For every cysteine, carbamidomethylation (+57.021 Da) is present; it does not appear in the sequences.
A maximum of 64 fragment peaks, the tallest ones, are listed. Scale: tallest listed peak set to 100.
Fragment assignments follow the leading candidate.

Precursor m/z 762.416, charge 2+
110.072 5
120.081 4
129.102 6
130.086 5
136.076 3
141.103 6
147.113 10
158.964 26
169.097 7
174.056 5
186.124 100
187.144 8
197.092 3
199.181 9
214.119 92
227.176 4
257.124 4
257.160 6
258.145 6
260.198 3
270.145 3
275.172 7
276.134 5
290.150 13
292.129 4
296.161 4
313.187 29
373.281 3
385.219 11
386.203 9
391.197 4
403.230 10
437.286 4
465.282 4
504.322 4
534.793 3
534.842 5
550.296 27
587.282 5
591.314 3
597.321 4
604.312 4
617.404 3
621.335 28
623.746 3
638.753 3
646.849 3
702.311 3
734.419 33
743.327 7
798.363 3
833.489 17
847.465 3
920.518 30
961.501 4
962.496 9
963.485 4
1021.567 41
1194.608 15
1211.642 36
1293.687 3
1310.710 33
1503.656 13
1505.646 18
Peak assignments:
  120.081 imm F
  129.102 y1-H2O
  130.086 y1-NH3
  147.113 y1
  186.124 a2
  197.092 b2-NH3
  214.119 b2
  257.124 internal-QQ
  257.160 y2-H2O
  258.145 y2-NH3
  275.172 y2
  276.134 internal-FQ
  290.150 internal-VW[+3.9949]
  292.129 internal-W[+3.9949]T
  296.161 b3-NH3
  313.187 b3
  385.219 y3-H2O
  386.203 y3-NH3
  391.197 internal-VW[+3.9949]T
  403.230 y3
  550.296 y4
  587.282 b5-NH3
  597.321 y10-H2O++
  604.312 b5
  621.335 y5
  646.849 y11-H2O++
  734.419 y6
  833.489 y7
  920.518 y8
  1021.567 y9
  1194.608 y10-NH3
  1211.642 y10
  1293.687 y11-NH3
  1310.710 y11
Best hit: NVVW[+3.9949]TSVLAFQQK - strong
Elemental formula: C70H110N18O20
Calculated mass: 1522.8144 Da
Bond coverage: 11 of 12
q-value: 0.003
Protein: Putative streptogramin lyase (NVIE_003330, A0A060HCR5)
Location: 257-269
Protein's organism: Nitrososphaera viennensis

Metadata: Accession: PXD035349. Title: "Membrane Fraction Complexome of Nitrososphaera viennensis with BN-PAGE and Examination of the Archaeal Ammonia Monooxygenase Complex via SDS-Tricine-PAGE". The sample derives from Nitrososphaera viennensis EN76. Sample conditions: strain: EN76; material: membrane fraction; medium: freshwater medium with ammonium chloride and pyruvate; setting: continuous bioreactor culture; extract: n-dodecyl-beta-D-maltoside solubilised membrane proteins, gel bands. The digestion used trypsin. Run on Q Exactive HF. Processing: isotope clusters collapsed and converted to charge 1; other peaks left as measured.